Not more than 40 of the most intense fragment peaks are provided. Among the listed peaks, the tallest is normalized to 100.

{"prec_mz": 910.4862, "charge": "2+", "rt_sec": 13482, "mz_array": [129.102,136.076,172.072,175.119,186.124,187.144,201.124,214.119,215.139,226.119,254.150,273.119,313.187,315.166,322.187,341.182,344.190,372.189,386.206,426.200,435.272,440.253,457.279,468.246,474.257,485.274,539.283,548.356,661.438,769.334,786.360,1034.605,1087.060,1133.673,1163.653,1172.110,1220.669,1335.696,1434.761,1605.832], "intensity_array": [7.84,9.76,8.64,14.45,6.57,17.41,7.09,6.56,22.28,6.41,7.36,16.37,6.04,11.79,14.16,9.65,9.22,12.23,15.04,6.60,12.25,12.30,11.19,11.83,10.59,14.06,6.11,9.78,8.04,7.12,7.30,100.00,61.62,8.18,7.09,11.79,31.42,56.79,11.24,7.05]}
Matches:
1) LTGNVDGEPFELLIFR: 0.99
Modified residues: none
Bonds covered: 11 of 15
Neutral mass: 1818.958 Da
Order not fixed by the main ion series: L1-T2, G3-N4, P9-E11
Assigned peaks:
172.072  GN internal
175.119  y1
186.124  NV-CO internal
187.144  a2
214.119  NV internal
215.139  b2
254.150  b3-H2O
273.119  TGN internal
322.187  y2
372.189  TGNV internal
386.206  b4
435.272  y3
457.279  a5
468.246  b5-NH3
485.274  b5
548.356  y4
661.438  y5
769.334  b8-NH3
786.360  b8
1034.605  y8
1163.653  y9
1220.669  y10
1335.696  y11
1434.761  y12
1605.832  y14

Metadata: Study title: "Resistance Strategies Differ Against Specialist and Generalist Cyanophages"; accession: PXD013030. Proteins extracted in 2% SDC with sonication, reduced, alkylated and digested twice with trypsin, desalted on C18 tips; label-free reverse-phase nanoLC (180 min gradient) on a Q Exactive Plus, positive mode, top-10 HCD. The sample: organism: Synechococcus; treatment: cyanophage infection. The proteins were cleaved with trypsin. Fragmented by HCD.